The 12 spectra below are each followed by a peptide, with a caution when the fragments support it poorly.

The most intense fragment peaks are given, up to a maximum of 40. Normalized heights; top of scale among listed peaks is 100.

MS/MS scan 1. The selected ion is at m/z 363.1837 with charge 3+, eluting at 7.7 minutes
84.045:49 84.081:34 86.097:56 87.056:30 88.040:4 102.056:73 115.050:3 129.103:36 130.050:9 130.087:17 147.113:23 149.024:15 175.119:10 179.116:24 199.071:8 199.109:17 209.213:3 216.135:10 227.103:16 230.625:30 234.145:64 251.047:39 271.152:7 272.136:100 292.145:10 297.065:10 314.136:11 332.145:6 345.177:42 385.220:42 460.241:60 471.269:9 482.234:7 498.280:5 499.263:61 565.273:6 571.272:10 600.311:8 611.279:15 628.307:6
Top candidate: RN[Deamidated]LNEPESK (0.98)
Matched intensity: 84% | Order taken from the database: R1-N2, P6-E7
What each peak is:
- b2, 272.136
- imm. E, 102.056
- y2, 234.145
- b4, 499.263
- y4, 460.241
- imm. L/I, 86.097
- imm. E-H2O, 84.045
- b3, 385.220
- y3-H2O, 345.177
- y1-H2O, 129.103
- imm. K-NH3, 84.081
- imm. N, 87.056
- y4 2+, 230.625
- y1, 147.113
- int EP-CO, 199.109
- y1-NH3, 130.087
- int EP, 227.103
- b5-NH3, 611.279
- int PES, 314.136
- y2-H2O, 216.135
- y5-H2O, 571.272
- a4, 471.269
- a5, 600.311
- b4-NH3, 482.234
- b5, 628.307

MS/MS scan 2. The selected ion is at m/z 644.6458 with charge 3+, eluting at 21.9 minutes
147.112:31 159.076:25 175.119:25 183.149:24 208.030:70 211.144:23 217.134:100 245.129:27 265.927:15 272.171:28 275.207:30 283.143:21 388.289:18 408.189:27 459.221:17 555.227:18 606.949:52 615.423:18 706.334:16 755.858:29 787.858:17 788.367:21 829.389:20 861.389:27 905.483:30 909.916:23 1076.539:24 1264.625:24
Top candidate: IPFYM[Oxidation]STDC[Carbamidomethyl]E[Carbamidomethyl]NLLKK (0.40) / IPFYM[Oxidation]STD[Carbamidomethyl]C[Carbamidomethyl]ENLLKK (0.35)
What each peak is (top candidate):
- y14 3+, 606.949
- y1, 147.112
- y2, 275.207
- y12-CH4SO 2+, 755.858
- y13 2+, 861.389
- int PFY, 408.189
- a2, 183.149
- y8, 1076.539
- y10, 1264.625
- b2, 211.144
- y14 2+, 909.916
- y12 2+ M+1, 788.367
- y3, 388.289
- y5, 615.423
- int PFYM[Oxidation], 555.227
- y12 2+, 787.858
- y11 2+, 706.334

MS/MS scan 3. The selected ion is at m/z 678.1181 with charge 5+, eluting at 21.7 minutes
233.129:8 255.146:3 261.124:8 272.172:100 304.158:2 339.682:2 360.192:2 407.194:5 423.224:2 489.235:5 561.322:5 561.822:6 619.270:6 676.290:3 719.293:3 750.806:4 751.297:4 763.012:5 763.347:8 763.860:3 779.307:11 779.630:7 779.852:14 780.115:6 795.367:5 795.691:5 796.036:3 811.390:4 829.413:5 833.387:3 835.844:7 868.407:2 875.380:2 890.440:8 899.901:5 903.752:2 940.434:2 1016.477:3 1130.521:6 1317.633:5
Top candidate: DRWM[Oxidation]NVGH[Carbamidomethyl]EDDELKPYVEPLPDYKDPR (0.10) / DRWM[Oxidation]NVGHEDDE[Carbamidomethyl]LKPYVEPLPDYKDPR (0.05) / DRWM[Oxidation]NVGHEDD[Carbamidomethyl]ELKPYVEPLPDYKDPR (0.05) / DRWM[Oxidation]NVGHED[Carbamidomethyl]DELKPYVEPLPDYKDPR (0.05)
What each peak is (top candidate):
- y2, 272.172
- b12 2+, 779.307
- b18 3+ M+1, 763.347
- int PY-CO, 233.129
- int PY, 261.124
- y7, 890.440
- b13 2+, 835.844
- int PDYKD, 619.270
- b19 3+, 795.367
- b14 2+, 899.901
- b18 3+, 763.012
- int PYVE, 489.235
- int DYK, 407.194
- b7-CH4SO, 811.390
- b5, 719.293
- y2-NH3, 255.146
- b22 3+, 903.752
- int PYV, 360.192
- b7, 875.380
- y5 2+, 339.682
- int PLPD, 423.224

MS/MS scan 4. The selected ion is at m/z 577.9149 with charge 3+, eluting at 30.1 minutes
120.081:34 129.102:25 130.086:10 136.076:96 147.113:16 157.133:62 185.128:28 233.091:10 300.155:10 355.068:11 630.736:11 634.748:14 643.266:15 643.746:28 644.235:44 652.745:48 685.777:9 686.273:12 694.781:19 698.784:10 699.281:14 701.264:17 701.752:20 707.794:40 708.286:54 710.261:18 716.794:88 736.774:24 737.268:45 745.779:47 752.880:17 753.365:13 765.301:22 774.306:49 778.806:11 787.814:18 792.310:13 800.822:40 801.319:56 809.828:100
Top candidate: IADFGFSNEFTFGNK, carrying a calcium ion in place of two protons (+37.947 Da) at an undetermined site (0.30)
What each peak is:
- y14 2+, 809.828
- y12 2+, 716.794
- a2, 157.133
- y14-NH3 2+, 801.319
- y12-NH3 2+, 708.286
- y13 2+, 774.306
- y12-H2O 2+, 707.794
- y14-H2O 2+, 800.822
- imm. F, 120.081
- b2, 185.128
- y1-H2O, 129.102
- y13-H2O 2+, 765.301
- y1, 147.113
- y11 2+, 643.266
- y11-NH3 2+, 634.748
- b3, 300.155
- y1-NH3, 130.086

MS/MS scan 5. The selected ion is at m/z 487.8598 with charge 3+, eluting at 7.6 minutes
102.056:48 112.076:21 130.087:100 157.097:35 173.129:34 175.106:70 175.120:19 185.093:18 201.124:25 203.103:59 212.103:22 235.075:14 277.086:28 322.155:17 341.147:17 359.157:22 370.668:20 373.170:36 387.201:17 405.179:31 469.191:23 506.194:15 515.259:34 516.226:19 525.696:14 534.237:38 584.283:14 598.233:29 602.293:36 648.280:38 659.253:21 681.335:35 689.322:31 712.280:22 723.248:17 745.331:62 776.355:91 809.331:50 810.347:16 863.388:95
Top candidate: TTSSM[Oxidation]EPNEMM[Dioxidation]R (0.50) / TTSSM[Oxidation]EPNEM[Dioxidation]MR (0.40)
What each peak is (top candidate):
- a2, 175.106
- b2, 203.103
- y6, 809.331
- imm. E, 102.056
- y4, 598.233
- y3, 469.191
- b4-H2O, 359.157
- y5, 712.280
- y1, 175.120
- b2-H2O, 185.093
- int EPN, 341.147
- b5-H2O, 506.194

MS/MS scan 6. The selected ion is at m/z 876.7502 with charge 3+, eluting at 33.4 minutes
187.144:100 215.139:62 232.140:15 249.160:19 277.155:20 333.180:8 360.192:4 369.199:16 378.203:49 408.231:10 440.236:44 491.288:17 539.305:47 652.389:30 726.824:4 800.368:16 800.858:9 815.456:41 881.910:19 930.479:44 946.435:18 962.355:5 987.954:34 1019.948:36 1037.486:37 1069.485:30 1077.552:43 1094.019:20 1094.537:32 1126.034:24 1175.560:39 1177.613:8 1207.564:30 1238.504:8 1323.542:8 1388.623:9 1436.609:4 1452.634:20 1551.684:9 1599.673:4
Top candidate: TLYLVM[Oxidation]EYASGGEVFDYLVAHGR and a sodium ion in place of a proton (+21.982 Da), position not fixed by the fragments (0.90)
What each peak is:
- a2, 187.144
- b2, 215.139
- b3, 378.203
- y5, 539.305
- y4, 440.236
- y8, 930.479
- y9, 1077.552
- y7, 815.456
- y21-CH4SO 2+, 1175.560
- y19-CH4SO 2+, 1037.486
- y18 2+, 1019.948
- y18-CH4SO 2+, 987.954
- y19 2+, 1069.485
- y6, 652.389
- y21 2+, 1207.564
- y20 2+, 1126.034
- b13, 1452.634
- int LY, 277.155
- int LY-CO, 249.160
- y16 2+, 881.910
- y17 2+, 946.435
- b4, 491.288
- y3, 369.199
- y15 2+, 800.368
- y2, 232.140
- y7 2+, 408.231
- b14, 1551.684
- b3-H2O, 360.192

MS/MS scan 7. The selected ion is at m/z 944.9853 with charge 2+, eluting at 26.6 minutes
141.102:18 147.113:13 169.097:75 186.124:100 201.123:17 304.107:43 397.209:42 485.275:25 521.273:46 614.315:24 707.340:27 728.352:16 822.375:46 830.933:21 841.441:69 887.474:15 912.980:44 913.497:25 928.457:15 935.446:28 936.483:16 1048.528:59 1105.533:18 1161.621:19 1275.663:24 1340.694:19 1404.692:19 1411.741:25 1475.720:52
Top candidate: no peptide assigned

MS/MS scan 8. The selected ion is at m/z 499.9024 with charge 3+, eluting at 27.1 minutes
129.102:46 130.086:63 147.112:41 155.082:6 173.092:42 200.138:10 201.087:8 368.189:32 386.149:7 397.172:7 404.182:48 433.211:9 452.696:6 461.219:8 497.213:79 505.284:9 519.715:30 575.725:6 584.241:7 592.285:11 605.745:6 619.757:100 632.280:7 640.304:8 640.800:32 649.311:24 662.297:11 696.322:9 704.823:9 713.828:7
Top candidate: AENLLLDADMNIK and a calcium ion in place of two protons (+37.947 Da), position not fixed by the fragments (0.40)
What each peak is:
- y1-NH3, 130.086
- y1-H2O, 129.102
- a2, 173.092
- y1, 147.112
- y11-NH3 2+, 640.800
- y11 2+, 649.311
- y10 2+, 592.285
- y11 3+, 433.211
- y12-H2O 2+, 704.823
- y4, 505.284
- b2, 201.087
- y11-H2O 2+, 640.304
- y12 2+, 713.828

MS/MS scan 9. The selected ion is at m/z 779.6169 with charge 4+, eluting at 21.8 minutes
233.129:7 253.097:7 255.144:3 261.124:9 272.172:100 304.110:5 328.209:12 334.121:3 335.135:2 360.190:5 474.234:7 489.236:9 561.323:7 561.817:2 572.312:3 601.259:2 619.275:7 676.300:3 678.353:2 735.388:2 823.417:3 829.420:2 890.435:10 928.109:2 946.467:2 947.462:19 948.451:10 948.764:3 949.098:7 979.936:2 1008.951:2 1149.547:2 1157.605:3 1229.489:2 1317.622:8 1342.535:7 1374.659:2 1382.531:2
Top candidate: WM[Oxidation]NVGHEDDELKPYVEPLPDYK[Carbamidomethyl]DPR (0.20) / WM[Oxidation]NVGHEDDELKPYVEPLPDYKD[Carbamidomethyl]PR (0.15)
What each peak is (top candidate):
- y2, 272.172
- y7, 947.462
- int PY, 261.124
- int PYVE, 489.236
- y7 2+, 474.234
- b23 3+ M+1, 949.098
- int PY-CO, 233.129
- b11, 1342.535
- int PYV, 360.190
- b2, 334.121
- y13 2+, 823.417
- y9, 1157.605
- b23 3+, 948.764
- y4, 572.312
- y2-NH3, 255.144
- y5, 735.388
- y23 3+, 928.109
- b16 2+, 979.936

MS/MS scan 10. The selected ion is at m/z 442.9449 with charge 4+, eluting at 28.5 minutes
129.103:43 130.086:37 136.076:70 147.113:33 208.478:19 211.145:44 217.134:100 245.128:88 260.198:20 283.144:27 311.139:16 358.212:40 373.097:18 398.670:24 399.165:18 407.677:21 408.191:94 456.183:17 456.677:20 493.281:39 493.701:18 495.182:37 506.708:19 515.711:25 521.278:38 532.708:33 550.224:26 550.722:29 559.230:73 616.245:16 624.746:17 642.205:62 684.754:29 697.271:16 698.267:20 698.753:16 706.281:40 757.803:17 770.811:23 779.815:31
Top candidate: IPFYMSTDC[Carbamidomethyl]ENLLK with a calcium ion in place of two protons (+37.947 Da); the site is not settled (0.90)
What each peak is:
- int PF-CO, 217.134
- int PFY, 408.191
- int PF, 245.128
- y9 2+, 559.230
- imm. Y, 136.076
- b2, 211.145
- y1-H2O, 129.103
- y11 2+, 706.281
- b3, 358.212
- a4, 493.281
- b4, 521.278
- y1-NH3, 130.086
- y1, 147.113
- y12 2+, 779.815
- y9-NH3 2+, 550.722
- int FY-CO, 283.144
- y9-H2O 2+, 550.224
- y8 2+, 515.711
- y6-H2O 2+, 398.670
- y12-H2O 2+, 770.811
- y6 2+, 407.677
- y7-NH3 2+, 456.677
- y2, 260.198
- y8-H2O 2+, 506.708
- y6-NH3 2+, 399.165
- y10 2+, 624.746
- y7-H2O 2+, 456.183
- y11-H2O 2+, 697.271
- y10-NH3 2+, 616.245
- int FY, 311.139

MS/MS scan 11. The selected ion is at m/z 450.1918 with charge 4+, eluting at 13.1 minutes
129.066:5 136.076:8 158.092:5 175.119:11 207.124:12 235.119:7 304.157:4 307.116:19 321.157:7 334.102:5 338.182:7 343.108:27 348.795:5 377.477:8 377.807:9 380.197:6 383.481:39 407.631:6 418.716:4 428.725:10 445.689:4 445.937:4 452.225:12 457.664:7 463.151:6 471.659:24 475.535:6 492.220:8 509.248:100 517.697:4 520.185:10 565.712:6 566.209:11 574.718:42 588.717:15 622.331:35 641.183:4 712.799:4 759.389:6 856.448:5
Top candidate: NSATSADEQPHIGNYR with a calcium ion in place of two protons (+37.947 Da); the site is not settled (0.90)
What each peak is:
- y4, 509.248
- y5, 622.331
- b11 2+, 588.717
- int PH-CO, 207.124
- y3, 452.225
- y1, 175.119
- y7 2+, 428.725
- imm. Y, 136.076
- y4-NH3, 492.220
- int PH, 235.119
- y2, 338.182
- y2-NH3, 321.157
- y6 2+, 380.197
- y6, 759.389
- y12 3+, 475.535
- y7, 856.448
- y1-NH3, 158.092
- p-H2O 4+, 445.689
- y12 2+, 712.799
- p-NH3 4+, 445.937

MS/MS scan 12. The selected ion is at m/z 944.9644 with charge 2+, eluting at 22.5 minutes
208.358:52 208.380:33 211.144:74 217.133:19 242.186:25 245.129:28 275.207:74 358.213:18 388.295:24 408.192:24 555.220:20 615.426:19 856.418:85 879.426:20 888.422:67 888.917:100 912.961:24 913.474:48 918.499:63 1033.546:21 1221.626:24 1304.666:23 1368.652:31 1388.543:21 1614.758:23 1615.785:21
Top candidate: IPFYM[Oxidation]STDC[Carbamidomethyl]E[Methyl]NLLKK (0.85)
Matched intensity: 78% | Order taken from the database: S6-T7, C9-E10
What each peak is:
- y14 2+ M+1, 888.917
- y14-CH4SO 2+, 856.418
- b2, 211.144
- y2, 275.207
- y14 2+, 888.422
- y7, 918.499
- y11, 1368.652
- int PF, 245.129
- int LK, 242.186
- p-CH4SO 2+, 912.961
- int PFY, 408.192
- y3, 388.295
- y10, 1221.626
- y8, 1033.546
- b11, 1388.543
- y14-H2O 2+, 879.426
- int PF-CO, 217.133
- y5, 615.426
- b3, 358.213

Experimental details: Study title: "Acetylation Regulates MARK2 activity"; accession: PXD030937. Species: Homo sapiens. Recorded for this sample: strain: 293A; material: immunopurified MARK2 gel band from transfected cells; genotype: MARK2-K82R (kinase inactive) overexpression. The protease used was trypsin. Note that the data were acquired on Q Exactive HF with HCD fragmentation.